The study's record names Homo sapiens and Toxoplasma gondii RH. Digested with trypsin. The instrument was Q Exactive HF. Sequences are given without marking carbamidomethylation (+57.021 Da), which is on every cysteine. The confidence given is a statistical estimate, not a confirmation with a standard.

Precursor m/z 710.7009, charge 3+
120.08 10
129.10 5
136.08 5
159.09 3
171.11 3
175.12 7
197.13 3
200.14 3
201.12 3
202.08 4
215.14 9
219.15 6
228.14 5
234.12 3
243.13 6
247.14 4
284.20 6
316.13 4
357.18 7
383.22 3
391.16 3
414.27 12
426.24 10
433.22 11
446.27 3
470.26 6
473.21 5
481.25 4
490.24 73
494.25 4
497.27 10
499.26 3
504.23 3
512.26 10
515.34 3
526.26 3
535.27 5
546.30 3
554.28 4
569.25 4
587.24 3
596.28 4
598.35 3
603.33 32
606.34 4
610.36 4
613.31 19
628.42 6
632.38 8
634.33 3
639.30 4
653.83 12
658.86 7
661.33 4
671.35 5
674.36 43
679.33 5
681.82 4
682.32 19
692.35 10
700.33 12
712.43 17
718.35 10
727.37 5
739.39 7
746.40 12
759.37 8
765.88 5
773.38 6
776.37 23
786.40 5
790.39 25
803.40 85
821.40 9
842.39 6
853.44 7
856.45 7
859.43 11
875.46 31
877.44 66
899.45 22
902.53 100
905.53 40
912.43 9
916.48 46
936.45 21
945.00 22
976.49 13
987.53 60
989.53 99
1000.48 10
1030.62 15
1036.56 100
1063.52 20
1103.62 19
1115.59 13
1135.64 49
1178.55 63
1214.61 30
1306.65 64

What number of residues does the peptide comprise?
Length: 21 residues.

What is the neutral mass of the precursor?
2129.081 Da, calculated as (m/z − 1.00728) × 3.

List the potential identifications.
* ITTESWPTVQAIEALGGSGGR, 0.99

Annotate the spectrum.
159.09 is imm(W), 175.12 is y1, 197.13 is b2-H2O, 202.08 is internal GGS, 215.14 is b2, 228.14 is internal LGG, 426.24 is internal PTVQ, 433.22 is y5, 473.21 is y6-NH3, 490.24 is y6, 603.33 is y7, 610.36 is internal PTVQAI, 674.36 is y8, 700.33 is b6-H2O, 718.35 is b6, 803.40 is y9, 899.45 is y10-NH3, 916.48 is y10, 987.53 is y11, 1000.48 is y20-NH3++, 1115.59 is y12, 1214.61 is b11

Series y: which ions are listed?
y1, y5, y6, y7, y8, y9, y10, y11 and y12.